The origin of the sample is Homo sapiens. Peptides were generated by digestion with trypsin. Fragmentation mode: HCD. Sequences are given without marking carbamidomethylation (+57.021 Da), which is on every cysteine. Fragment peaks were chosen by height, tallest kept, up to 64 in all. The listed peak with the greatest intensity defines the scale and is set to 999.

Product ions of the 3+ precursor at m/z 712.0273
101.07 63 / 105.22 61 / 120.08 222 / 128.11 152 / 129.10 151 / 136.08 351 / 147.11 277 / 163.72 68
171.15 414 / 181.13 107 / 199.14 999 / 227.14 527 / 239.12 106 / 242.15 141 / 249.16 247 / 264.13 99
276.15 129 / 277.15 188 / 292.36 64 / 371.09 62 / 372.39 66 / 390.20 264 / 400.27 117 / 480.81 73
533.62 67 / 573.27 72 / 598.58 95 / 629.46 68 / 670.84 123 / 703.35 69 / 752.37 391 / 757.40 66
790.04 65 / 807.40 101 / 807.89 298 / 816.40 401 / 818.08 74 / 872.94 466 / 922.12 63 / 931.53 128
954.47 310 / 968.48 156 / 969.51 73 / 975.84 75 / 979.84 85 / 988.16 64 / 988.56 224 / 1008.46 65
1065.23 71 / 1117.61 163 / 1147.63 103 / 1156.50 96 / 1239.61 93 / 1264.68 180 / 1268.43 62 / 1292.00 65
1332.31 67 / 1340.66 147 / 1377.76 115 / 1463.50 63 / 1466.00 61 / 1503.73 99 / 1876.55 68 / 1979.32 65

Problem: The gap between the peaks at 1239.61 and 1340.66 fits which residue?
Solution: The peaks are 101.05 apart, matching threonine (T) with residue mass 101.05.

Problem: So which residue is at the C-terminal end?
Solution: K = lysine.

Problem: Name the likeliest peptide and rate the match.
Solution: [+42.0106]-ALYLQYTDETFRTTIEK
Assignment confidence: confident, 99%
Runners-up: none found

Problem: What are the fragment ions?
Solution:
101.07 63 imm. Q / 105.22 61 none / 120.08 222 imm. F / 128.11 152 none / 129.10 151 y1-18 / 136.08 351 imm. Y / 147.11 277 y1 / 163.72 68 none
171.15 414 none / 181.13 107 none / 199.14 999 a2 / 227.14 527 b2 / 239.12 106 none / 242.15 141 int LQ / 249.16 247 int LY-28 / 264.13 99 none
276.15 129 y2 / 277.15 188 int LY / 292.36 64 none / 371.09 62 none / 372.39 66 none / 390.20 264 b3 / 400.27 117 none / 480.81 73 none
533.62 67 none / 573.27 72 none / 598.58 95 none / 629.46 68 none / 670.84 123 y11^2 / 703.35 69 none / 752.37 391 y12^2 / 757.40 66 none
790.04 65 none / 807.40 101 y13-18^2 / 807.89 298 y13-17^2 / 816.40 401 y13^2 / 818.08 74 none / 872.94 466 y14^2 / 922.12 63 none / 931.53 128 none
954.47 310 y15^2 / 968.48 156 none / 969.51 73 none / 975.84 75 none / 979.84 85 none / 988.16 64 none / 988.56 224 none / 1008.46 65 none
1065.23 71 none / 1117.61 163 none / 1147.63 103 none / 1156.50 96 none / 1239.61 93 y10 / 1264.68 180 none / 1268.43 62 none / 1292.00 65 none
1332.31 67 none / 1340.66 147 y11 / 1377.76 115 none / 1463.50 63 none / 1466.00 61 none / 1503.73 99 y12 / 1876.55 68 none / 1979.32 65 none